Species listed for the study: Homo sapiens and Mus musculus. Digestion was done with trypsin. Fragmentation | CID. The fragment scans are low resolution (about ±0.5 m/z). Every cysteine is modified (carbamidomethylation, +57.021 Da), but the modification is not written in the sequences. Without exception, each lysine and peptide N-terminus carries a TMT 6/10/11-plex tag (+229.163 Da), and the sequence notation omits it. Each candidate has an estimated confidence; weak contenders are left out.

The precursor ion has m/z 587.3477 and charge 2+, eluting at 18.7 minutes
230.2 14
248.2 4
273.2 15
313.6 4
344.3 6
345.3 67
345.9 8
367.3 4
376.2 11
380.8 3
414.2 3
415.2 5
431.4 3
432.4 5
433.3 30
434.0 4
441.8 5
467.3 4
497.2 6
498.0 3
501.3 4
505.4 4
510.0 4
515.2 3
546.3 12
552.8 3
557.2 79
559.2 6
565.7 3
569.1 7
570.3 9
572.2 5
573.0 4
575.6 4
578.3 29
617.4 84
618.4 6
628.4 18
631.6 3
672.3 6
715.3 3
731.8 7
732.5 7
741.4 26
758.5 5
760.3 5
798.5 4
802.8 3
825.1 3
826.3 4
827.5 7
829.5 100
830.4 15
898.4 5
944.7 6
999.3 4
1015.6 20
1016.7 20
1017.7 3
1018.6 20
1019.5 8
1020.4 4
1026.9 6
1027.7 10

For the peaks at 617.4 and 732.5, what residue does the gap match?
The gap comes to 115.1. The residue that fits is aspartate (D), residue mass 115.0.

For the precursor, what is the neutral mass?
1172.681 Da, calculated as (m/z − 1.00728) × 2.

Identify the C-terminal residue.
K, that is, lysine.

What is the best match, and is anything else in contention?
DPDAIGK
P(correct): 99%
Alternatives: n/a

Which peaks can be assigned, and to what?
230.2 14 ?
248.2 4 ?
273.2 15 ?
313.6 4 ?
344.3 6 ?
345.3 67 b1
345.9 8 ?
367.3 4 ?
376.2 11 y1
380.8 3 ?
414.2 3 a2
415.2 5 ?
431.4 3 ?
432.4 5 ?
433.3 30 y2
434.0 4 ?
441.8 5 ?
467.3 4 ?
497.2 6 ?
498.0 3 ?
501.3 4 ?
505.4 4 ?
510.0 4 ?
515.2 3 ?
546.3 12 y3
552.8 3 ?
557.2 79 b3
559.2 6 ?
565.7 3 ?
569.1 7 ?
570.3 9 ?
572.2 5 ?
573.0 4 ?
575.6 4 ?
578.3 29 p-H2O^2+
617.4 84 y4
618.4 6 y4 isotope
628.4 18 b4
631.6 3 ?
672.3 6 ?
715.3 3 ?
731.8 7 ?
732.5 7 y5
741.4 26 b5
758.5 5 ?
760.3 5 ?
798.5 4 b6
802.8 3 ?
825.1 3 ?
826.3 4 ?
827.5 7 ?
829.5 100 y6
830.4 15 y6 isotope
898.4 5 ?
944.7 6 ?
999.3 4 ?
1015.6 20 ?
1016.7 20 ?
1017.7 3 ?
1018.6 20 ?
1019.5 8 ?
1020.4 4 ?
1026.9 6 ?
1027.7 10 ?

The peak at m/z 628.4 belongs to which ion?
The m/z 628.4 peak is b4, meaning the first 4 residues (DPDA), charge 1+.

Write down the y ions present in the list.
y1, y2, y3, y4, y5 and y6.

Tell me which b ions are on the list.
b1, b3, b4, b5 and b6.